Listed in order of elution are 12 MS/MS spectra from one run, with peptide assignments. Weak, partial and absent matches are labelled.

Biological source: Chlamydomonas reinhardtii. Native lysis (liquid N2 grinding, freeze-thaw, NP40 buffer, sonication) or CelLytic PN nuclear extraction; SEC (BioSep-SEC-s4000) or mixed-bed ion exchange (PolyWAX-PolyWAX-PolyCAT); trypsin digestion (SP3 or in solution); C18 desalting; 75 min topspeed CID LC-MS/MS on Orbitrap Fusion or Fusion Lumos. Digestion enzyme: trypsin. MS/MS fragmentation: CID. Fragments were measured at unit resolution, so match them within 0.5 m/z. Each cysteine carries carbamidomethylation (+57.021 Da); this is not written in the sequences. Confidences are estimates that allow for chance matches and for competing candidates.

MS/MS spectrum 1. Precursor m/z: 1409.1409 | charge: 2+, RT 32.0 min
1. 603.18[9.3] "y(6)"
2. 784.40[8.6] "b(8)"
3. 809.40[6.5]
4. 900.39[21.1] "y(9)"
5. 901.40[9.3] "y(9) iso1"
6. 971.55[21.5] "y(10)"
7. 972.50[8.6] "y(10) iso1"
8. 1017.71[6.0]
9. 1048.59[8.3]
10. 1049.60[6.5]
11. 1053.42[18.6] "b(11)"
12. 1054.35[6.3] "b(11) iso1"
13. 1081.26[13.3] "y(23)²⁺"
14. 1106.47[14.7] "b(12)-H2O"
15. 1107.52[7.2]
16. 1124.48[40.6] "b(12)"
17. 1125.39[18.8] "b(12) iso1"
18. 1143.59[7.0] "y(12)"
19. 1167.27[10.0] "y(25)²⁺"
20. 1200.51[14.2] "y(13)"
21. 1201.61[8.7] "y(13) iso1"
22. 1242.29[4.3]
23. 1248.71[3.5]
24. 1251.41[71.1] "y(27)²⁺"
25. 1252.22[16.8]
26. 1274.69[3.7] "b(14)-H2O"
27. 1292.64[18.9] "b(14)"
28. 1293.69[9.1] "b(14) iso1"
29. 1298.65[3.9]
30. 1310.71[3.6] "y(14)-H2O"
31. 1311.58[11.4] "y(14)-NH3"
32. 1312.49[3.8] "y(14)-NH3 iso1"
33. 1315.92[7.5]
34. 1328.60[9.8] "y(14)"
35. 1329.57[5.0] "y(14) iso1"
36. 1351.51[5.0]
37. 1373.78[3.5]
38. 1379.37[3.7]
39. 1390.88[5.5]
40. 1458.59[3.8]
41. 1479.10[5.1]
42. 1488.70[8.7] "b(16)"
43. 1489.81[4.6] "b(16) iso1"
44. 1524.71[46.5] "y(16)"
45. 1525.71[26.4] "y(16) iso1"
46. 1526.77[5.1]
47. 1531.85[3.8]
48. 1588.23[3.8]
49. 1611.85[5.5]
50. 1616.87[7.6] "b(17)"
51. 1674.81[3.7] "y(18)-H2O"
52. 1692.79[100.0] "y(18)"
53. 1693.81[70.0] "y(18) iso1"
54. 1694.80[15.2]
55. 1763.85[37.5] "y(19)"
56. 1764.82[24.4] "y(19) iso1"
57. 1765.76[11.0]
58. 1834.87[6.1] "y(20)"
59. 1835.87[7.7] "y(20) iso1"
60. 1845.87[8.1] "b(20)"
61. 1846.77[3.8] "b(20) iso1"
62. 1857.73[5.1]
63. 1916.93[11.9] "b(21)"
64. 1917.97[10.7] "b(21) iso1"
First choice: DAEPAGDQPTAAPAPVQGGDAPAEGGEGQR at M+1
Reliability: confident, 99%

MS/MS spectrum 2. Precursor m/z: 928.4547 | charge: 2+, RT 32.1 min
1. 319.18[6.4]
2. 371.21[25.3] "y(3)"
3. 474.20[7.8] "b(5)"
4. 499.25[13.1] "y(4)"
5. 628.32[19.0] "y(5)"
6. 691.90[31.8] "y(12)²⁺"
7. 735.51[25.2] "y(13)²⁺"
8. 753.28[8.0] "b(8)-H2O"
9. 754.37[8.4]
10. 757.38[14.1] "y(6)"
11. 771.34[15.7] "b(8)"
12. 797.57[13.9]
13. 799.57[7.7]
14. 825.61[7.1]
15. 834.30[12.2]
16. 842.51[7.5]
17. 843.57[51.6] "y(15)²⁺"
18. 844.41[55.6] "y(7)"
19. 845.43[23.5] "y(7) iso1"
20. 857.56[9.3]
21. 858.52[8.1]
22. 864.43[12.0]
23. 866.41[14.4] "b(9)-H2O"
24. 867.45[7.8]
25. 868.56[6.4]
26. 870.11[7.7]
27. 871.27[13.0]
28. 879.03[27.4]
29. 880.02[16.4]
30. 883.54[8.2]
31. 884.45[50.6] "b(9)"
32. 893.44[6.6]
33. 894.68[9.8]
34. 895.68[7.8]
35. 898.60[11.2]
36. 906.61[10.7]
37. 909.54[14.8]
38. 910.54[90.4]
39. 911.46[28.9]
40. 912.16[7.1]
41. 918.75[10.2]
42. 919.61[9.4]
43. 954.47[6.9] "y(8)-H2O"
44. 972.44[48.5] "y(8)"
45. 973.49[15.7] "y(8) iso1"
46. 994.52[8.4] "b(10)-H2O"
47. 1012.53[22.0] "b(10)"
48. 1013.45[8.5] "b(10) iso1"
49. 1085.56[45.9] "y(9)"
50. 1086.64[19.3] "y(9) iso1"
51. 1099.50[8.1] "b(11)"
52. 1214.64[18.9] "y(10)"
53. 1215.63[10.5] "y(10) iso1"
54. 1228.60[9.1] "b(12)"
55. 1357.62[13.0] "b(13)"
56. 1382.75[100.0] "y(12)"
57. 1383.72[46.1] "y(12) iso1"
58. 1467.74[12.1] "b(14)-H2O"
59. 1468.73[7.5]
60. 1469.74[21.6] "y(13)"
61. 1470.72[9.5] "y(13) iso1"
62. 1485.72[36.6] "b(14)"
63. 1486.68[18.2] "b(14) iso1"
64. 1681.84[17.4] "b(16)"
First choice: AVSESPAELQSEEQPVR
Reliability: confident, 99%

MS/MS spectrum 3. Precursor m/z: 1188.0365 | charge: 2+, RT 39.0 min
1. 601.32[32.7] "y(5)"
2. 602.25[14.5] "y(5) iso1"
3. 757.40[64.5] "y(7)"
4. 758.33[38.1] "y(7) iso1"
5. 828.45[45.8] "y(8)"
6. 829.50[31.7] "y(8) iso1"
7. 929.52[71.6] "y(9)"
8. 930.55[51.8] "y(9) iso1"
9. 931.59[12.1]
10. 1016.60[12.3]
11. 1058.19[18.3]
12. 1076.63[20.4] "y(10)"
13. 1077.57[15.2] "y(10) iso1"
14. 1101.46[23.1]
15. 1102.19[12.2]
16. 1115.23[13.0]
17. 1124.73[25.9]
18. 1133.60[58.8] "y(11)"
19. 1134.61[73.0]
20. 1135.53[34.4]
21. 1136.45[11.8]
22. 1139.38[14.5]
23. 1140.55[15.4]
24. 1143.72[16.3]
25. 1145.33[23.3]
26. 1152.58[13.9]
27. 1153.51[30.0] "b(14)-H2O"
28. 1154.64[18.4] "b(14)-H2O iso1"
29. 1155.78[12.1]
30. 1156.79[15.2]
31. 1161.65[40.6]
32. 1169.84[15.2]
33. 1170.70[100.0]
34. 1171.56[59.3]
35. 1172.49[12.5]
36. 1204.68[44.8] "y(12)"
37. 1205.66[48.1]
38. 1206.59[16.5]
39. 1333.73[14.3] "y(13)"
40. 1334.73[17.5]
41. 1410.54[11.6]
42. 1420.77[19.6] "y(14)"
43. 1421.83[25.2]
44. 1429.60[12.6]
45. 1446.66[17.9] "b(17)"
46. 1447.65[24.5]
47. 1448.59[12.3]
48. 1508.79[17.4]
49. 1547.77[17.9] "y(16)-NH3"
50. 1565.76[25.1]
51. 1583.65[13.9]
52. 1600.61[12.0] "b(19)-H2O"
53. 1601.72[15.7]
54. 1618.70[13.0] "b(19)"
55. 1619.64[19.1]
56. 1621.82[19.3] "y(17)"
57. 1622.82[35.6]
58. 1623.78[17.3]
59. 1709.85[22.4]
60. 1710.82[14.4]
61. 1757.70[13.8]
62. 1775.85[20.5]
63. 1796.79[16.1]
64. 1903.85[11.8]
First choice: SSSGSSSSSGGSSEAGFTAGVQQLGR
Reliability: fairly confident, 90%

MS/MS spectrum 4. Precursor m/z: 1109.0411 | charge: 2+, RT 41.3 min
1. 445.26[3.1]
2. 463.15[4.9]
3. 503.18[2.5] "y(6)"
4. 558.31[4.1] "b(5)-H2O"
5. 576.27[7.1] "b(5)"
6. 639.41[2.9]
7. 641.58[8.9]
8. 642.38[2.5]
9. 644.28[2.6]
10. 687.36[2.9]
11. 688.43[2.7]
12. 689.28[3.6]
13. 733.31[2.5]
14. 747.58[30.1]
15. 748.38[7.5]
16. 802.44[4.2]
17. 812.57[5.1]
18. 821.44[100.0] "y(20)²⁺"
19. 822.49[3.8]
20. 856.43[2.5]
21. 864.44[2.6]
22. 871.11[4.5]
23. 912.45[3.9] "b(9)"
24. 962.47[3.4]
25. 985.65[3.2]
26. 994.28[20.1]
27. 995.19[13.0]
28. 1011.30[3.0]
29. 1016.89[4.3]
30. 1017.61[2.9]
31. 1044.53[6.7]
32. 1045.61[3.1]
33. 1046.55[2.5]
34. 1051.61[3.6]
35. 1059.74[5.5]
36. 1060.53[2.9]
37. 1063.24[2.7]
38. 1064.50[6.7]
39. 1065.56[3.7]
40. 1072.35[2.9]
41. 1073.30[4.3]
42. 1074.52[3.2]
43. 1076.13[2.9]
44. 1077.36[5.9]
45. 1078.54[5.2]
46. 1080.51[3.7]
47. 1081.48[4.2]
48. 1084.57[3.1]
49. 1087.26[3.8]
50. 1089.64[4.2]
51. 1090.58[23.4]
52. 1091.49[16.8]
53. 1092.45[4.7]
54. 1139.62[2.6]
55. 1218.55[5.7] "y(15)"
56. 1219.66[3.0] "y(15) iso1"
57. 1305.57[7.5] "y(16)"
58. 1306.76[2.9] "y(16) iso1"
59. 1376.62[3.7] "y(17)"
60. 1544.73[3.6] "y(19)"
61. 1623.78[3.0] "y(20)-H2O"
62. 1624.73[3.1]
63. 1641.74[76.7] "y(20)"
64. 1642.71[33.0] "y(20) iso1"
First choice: ISYLVPPAASPSSASGGGN(+0.98)GNGGAK
Reliability: tentative, 55%
Alternatives: ISYLVPPAASPSSASGGGNGN(+0.98)GGAK - doubtful, 15%; something unlisted - doubtful, 30%
These differ only in where the modification sits.

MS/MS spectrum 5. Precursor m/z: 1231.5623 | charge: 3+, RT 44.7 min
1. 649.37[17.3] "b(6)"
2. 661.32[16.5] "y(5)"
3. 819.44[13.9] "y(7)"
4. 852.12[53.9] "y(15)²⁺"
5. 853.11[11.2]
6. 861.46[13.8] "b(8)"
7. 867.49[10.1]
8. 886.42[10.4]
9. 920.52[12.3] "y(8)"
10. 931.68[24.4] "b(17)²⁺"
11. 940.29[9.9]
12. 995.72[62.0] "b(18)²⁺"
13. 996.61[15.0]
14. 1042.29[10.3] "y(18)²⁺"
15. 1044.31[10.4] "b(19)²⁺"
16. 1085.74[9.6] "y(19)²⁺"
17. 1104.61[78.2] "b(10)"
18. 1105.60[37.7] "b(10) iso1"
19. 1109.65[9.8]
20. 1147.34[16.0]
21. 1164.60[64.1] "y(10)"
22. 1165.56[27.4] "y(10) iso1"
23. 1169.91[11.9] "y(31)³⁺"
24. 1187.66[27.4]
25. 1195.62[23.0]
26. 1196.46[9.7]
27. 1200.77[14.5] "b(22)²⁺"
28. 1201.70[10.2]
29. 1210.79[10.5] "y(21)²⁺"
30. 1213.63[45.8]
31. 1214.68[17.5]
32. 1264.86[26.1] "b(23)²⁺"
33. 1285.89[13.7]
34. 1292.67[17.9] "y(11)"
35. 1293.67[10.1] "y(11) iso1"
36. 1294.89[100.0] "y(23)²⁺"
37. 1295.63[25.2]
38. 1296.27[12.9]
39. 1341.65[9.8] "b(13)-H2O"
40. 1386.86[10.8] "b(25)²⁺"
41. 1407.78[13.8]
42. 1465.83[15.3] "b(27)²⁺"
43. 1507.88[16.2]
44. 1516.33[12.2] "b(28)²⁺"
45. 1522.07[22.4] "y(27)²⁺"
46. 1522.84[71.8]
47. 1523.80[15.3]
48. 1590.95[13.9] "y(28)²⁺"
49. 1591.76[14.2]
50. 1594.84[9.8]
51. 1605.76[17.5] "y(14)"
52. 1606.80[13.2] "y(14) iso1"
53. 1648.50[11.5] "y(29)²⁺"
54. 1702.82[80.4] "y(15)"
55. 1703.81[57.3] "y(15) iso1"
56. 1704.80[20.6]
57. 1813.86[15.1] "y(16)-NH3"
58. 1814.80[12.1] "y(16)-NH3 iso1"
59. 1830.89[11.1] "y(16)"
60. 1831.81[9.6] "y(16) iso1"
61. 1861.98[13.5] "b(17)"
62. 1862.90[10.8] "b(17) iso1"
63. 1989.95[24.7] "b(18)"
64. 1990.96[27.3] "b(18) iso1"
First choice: LALVDHPDQDPASYSHDQPPSEQPFTGTPEEMR at M+1
Reliability: confident, 98%

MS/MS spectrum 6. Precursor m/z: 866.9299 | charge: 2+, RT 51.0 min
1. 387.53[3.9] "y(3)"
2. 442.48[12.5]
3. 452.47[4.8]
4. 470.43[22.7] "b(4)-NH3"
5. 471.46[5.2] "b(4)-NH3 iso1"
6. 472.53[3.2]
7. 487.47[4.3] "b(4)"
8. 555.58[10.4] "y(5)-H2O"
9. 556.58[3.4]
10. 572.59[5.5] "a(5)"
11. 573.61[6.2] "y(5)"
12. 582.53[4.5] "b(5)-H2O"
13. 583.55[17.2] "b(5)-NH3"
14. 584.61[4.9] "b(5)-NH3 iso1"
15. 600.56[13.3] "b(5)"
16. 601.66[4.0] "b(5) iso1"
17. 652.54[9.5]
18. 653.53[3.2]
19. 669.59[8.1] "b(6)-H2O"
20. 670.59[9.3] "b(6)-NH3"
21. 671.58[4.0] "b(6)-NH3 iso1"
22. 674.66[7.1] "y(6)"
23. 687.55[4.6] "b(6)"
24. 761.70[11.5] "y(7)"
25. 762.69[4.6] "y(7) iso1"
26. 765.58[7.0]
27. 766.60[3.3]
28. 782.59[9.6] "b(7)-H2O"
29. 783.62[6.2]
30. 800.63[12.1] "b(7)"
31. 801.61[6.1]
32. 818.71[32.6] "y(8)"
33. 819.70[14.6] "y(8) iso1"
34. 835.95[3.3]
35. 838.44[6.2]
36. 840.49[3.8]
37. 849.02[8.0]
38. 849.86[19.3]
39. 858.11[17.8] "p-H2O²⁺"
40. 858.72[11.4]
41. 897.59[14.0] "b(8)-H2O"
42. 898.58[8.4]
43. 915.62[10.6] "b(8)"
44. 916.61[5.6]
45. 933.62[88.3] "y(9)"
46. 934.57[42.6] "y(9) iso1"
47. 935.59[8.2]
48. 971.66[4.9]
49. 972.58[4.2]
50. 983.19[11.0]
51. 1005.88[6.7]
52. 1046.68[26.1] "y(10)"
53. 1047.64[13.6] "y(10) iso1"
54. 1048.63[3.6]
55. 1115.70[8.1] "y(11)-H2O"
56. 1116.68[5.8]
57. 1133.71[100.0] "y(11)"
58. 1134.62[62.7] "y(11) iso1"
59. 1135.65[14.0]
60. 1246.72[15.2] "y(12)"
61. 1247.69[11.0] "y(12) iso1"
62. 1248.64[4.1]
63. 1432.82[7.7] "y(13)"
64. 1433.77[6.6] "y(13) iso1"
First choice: QGDWISLN(+0.98)GSTGEIVR
Reliability: confident, 98%

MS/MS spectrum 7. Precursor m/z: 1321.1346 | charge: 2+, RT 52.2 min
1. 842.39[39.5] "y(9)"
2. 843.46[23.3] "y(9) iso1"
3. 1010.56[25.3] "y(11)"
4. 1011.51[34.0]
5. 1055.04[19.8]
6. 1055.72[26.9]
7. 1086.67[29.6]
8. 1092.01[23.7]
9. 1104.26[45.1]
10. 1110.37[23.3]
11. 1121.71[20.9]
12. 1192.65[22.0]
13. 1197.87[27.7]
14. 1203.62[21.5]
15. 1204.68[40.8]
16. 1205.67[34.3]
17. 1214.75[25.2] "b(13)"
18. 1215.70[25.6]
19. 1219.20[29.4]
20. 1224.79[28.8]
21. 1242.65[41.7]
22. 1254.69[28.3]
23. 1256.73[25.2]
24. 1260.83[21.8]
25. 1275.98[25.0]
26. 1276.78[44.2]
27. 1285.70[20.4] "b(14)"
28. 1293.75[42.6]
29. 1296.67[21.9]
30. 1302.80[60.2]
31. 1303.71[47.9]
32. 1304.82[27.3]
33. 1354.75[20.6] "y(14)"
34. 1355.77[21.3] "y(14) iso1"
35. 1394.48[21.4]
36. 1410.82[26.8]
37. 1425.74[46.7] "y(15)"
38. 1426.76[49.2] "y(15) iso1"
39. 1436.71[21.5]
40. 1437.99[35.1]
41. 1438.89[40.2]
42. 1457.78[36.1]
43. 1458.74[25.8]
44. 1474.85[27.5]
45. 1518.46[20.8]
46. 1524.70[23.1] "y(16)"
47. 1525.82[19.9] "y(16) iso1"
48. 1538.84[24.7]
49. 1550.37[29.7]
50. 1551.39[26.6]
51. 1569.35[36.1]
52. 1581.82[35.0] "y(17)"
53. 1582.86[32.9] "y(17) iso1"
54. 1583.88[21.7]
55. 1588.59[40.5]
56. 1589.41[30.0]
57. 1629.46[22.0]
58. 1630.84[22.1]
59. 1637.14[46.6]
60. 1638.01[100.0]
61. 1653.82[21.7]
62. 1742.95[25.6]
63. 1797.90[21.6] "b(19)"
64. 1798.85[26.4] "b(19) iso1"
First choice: DAMAEAGIDLAGVATDQPAPGAAAAEQK at M+2
Reliability: doubtful, 35%
Alternatives: DAMAEAGIDLAGVATDQ(+0.98)PAPGAAAAEQK at M+1 - doubtful, 25%; something unlisted - tentative, 40%
Deamidation and a 13C precursor both add about 1 Da.

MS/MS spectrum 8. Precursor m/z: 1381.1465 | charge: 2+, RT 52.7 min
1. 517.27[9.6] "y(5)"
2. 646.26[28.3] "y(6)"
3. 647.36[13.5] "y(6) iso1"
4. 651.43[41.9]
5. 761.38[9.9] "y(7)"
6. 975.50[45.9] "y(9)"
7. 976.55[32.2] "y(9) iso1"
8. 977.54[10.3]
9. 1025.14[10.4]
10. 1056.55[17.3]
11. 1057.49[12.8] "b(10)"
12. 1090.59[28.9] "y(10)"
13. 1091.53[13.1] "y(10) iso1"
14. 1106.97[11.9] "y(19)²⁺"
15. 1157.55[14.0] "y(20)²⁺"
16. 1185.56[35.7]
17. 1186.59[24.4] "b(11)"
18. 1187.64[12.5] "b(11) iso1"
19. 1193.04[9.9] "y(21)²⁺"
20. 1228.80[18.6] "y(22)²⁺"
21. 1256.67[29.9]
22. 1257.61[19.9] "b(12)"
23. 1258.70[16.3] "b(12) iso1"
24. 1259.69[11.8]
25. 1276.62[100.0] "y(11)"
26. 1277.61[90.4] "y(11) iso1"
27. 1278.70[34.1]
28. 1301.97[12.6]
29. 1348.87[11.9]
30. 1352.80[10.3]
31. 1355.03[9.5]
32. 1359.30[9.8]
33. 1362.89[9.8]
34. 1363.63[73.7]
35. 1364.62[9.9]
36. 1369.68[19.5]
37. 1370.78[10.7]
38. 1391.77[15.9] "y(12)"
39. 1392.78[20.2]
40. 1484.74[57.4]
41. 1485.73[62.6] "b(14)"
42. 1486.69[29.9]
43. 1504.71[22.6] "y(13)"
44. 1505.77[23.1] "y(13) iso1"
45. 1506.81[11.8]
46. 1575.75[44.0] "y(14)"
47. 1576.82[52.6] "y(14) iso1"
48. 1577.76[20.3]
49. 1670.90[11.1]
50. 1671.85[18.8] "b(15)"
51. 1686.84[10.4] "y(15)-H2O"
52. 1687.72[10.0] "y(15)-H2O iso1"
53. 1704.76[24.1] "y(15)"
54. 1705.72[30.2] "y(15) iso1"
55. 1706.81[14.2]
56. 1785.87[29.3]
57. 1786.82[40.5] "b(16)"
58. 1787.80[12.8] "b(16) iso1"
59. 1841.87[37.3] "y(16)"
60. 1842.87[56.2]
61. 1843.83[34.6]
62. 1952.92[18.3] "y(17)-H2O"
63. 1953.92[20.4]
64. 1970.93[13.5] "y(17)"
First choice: SAFAATLEQ(+0.98)HEALDWDTLDEAEAAR
Reliability: leaning, 75%
Alternatives: SAFAATLEQHEALDWDTLDEAEAAR at M+1 - doubtful, 15%
Deamidation and a 13C precursor both add about 1 Da.

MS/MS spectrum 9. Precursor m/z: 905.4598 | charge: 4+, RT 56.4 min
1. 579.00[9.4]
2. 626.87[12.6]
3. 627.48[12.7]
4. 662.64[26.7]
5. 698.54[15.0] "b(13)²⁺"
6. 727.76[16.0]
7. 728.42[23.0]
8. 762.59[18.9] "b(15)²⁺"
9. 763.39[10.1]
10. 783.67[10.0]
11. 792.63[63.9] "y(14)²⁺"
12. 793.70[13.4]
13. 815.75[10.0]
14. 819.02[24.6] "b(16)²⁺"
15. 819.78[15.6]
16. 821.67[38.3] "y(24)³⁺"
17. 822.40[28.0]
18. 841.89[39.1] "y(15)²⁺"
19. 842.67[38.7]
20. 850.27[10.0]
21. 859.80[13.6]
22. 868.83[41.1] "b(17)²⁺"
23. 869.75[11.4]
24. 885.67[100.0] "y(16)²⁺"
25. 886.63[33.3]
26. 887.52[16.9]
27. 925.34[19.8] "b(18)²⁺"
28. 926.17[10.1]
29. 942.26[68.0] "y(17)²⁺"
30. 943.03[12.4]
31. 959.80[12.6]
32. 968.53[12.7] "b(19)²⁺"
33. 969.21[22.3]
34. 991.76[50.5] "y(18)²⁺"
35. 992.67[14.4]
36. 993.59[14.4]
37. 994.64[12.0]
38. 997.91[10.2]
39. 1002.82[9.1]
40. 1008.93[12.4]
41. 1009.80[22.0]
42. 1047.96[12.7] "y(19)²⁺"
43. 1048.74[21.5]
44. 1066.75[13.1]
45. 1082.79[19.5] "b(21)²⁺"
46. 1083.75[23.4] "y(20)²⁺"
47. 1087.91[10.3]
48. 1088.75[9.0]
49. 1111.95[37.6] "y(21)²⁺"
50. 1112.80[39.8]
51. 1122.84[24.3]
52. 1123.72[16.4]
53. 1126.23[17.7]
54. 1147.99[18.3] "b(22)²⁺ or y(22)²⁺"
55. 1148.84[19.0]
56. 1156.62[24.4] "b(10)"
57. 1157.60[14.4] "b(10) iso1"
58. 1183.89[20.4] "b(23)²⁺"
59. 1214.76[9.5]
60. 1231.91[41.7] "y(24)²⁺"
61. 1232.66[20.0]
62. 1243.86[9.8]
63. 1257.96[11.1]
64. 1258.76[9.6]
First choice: LEIMRPDETAPAAGALVLSVEMAPFSSADYRPGR at M+1
Reliability: confident, 99%

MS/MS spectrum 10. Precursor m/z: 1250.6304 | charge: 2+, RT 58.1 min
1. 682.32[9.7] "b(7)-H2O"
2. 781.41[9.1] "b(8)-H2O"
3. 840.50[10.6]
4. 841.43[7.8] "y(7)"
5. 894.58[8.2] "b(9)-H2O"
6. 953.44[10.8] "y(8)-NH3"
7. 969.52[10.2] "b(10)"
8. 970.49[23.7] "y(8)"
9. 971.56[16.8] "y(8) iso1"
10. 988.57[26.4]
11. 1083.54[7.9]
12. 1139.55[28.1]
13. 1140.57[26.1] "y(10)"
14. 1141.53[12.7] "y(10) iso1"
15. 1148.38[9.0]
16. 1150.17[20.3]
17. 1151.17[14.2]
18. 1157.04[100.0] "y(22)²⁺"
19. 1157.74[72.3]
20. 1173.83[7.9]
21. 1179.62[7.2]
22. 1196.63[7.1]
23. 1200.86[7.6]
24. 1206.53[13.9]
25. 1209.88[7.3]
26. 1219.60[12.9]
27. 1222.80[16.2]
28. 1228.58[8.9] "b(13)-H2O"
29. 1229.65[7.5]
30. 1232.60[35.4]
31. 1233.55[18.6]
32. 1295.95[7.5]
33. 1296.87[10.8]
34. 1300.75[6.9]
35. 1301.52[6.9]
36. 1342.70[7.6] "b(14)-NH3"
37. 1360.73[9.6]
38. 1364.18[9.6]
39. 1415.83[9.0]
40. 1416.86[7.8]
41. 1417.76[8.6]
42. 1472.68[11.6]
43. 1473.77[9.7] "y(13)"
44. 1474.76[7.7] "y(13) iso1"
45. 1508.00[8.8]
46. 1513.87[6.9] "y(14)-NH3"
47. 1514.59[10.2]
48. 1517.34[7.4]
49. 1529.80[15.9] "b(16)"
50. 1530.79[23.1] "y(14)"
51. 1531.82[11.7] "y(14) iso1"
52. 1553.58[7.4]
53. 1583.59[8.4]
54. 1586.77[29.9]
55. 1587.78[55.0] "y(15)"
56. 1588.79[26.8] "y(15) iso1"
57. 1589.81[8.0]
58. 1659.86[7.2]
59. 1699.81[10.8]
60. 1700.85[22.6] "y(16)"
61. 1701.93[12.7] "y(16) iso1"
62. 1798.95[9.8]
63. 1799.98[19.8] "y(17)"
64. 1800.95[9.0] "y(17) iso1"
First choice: SVPGEMVVIGGGYIGLEMGSVYQ(+0.98)R at M+1
Reliability: fairly confident, 85%
Alternatives: something unlisted - doubtful, 15%

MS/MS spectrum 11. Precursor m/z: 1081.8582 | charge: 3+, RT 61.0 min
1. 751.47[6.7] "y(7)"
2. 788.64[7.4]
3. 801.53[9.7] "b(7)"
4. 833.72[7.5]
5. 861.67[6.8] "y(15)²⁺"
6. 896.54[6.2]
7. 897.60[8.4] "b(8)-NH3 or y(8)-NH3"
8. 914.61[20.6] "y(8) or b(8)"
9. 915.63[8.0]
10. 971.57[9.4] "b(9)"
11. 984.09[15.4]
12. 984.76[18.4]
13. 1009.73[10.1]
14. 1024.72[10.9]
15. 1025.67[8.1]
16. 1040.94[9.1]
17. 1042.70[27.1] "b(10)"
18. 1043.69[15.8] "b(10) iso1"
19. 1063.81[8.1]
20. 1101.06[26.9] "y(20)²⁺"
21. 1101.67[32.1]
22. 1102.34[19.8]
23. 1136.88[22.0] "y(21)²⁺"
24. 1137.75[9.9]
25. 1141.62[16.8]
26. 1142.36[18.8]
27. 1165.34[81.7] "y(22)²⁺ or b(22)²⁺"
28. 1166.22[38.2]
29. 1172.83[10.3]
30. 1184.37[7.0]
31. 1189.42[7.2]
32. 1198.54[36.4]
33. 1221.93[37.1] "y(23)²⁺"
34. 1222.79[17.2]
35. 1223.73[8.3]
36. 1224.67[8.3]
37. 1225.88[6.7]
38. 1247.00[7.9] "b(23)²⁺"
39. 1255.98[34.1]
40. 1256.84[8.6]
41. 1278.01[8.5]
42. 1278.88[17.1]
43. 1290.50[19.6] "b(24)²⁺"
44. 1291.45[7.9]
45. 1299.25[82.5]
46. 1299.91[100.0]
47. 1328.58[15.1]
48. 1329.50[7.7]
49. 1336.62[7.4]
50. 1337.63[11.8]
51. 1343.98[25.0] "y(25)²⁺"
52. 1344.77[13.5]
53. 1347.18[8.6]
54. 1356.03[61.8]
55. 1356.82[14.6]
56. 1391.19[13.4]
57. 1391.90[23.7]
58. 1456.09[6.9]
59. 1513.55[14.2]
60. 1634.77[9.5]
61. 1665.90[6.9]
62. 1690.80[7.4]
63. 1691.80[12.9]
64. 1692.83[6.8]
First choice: DINTIMIIGAGPIVIGQACEFDYSGTQACK at M+1
Reliability: fairly confident, 85%
Alternatives: something unlisted - doubtful, 15%

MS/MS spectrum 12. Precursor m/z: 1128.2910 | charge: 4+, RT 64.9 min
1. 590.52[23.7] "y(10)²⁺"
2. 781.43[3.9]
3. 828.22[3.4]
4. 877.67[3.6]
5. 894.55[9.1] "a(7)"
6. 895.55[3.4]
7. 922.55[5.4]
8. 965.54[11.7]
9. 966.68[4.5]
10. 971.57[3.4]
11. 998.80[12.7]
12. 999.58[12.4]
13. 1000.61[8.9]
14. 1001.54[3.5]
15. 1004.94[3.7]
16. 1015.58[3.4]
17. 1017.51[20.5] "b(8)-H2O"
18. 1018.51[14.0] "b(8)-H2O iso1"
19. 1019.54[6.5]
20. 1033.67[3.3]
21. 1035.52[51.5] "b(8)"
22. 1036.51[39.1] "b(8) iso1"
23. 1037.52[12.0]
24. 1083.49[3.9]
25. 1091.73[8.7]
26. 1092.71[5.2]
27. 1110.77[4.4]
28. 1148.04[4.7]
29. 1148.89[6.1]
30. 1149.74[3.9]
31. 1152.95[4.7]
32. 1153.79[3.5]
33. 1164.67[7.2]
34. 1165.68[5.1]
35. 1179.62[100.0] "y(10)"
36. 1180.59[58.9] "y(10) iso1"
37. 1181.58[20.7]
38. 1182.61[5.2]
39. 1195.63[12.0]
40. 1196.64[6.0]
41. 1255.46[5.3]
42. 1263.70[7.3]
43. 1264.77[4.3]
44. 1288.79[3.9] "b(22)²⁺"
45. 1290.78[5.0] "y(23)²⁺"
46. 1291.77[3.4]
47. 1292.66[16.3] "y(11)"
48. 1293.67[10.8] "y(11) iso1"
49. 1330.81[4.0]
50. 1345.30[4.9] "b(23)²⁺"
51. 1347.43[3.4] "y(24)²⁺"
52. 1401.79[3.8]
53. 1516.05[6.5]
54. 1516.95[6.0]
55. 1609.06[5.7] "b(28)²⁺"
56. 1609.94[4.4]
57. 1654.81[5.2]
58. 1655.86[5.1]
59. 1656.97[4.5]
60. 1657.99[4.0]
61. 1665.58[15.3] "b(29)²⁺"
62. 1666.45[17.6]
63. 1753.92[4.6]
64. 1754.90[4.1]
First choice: M(+15.99)FETFSYLPPLTDEQIAAQVDYIVANGWIPCLEFAEADK at M+2
Reliability: tentative, 50%
Alternatives: M(+15.99)FETFSYLPPLTDEQIAAQVDYIVAN(+0.98)GWIPCLEFAEADK at M+1 - doubtful, 5%; something unlisted - tentative, 45%
Deamidation and a 13C precursor both add about 1 Da.